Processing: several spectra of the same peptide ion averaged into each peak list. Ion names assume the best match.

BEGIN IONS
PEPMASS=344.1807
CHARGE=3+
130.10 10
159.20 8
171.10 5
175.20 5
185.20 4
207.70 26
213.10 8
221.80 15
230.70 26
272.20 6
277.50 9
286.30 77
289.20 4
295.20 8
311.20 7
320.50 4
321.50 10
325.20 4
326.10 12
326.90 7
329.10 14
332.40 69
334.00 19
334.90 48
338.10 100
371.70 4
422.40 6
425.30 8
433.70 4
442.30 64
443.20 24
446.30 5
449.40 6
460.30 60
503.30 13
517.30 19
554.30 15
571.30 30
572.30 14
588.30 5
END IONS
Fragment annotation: 175.20 = y1, 289.20 = y2, 460.30 = y4, 230.70 = y4++, 295.20 = y5++, 329.10 = b3, 442.30 = b4, 221.80 = b4++, 571.30 = b5, 286.30 = b5++, 371.70 = b7++, 272.20 = y2-NH3, 311.20 = b3-H2O, 338.10 = precursor-H2O+++, 443.20 = b4 M+1, 572.30 = b5 M+1
Top hit: KEAIENGNR
Chance of being right: 0.99
Modified residues: none
Monoisotopic mass: 1029.5203 Da
Intensity explained: 59%
From protein: Iron-sulfur cluster biogenesis chaperone, mitochondrial (ssc1, P22774)
Location: 573-581
Species: Schizosaccharomyces pombe
Order not shown by the fragments: K1-A3, N6-G7

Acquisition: Organism(s): Schizosaccharomyces pombe. Acquired with CID fragmentation. Fragment tolerance: 0.5 m/z.